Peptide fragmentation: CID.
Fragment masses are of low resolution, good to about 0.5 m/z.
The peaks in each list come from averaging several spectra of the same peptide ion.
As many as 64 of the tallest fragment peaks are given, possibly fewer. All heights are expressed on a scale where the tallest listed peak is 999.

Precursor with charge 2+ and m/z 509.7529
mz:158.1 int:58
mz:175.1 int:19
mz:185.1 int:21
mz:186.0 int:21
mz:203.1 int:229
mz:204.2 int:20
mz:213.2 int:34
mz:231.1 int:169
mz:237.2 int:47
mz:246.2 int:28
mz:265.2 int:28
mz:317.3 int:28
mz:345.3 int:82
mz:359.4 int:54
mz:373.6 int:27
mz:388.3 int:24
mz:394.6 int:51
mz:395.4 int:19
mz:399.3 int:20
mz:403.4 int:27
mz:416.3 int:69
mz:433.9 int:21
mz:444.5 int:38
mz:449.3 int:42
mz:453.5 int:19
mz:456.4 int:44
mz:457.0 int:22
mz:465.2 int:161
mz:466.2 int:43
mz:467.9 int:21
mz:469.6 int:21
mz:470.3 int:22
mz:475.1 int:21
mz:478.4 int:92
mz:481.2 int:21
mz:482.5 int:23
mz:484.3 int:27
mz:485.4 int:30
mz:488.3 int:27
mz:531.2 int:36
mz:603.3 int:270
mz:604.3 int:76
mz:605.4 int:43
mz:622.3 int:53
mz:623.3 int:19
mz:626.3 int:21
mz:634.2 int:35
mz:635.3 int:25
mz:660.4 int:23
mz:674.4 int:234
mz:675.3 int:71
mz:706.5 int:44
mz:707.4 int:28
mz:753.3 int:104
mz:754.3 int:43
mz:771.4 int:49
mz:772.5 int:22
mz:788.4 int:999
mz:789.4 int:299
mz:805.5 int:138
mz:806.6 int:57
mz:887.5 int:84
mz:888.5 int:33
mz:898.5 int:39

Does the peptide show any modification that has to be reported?
No.

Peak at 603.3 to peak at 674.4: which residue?
The spacing comes out at 71.1. That corresponds to alanine (A), residue mass 71.0.

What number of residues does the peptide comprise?
9 residues.

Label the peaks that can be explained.
y1-NH3	158.1
y1	175.1
a2	203.1
b2-H2O	213.2
b2	231.1
y2	246.2
a3	317.3
b3	345.3
y3	359.4
b4-NH3	399.3
b4	416.3
y4-H2O	470.3
y4	488.3
b5	531.2
y5	603.3
y5 13C	604.3
b6	660.4
y6	674.4
y6 13C	675.3
y7-NH3	771.4
y7-NH3 13C	772.5
y7	788.4
y7 13C	789.4
y8	887.5
y8 13C	888.5

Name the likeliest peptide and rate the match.
  MVNADELAR [0.99]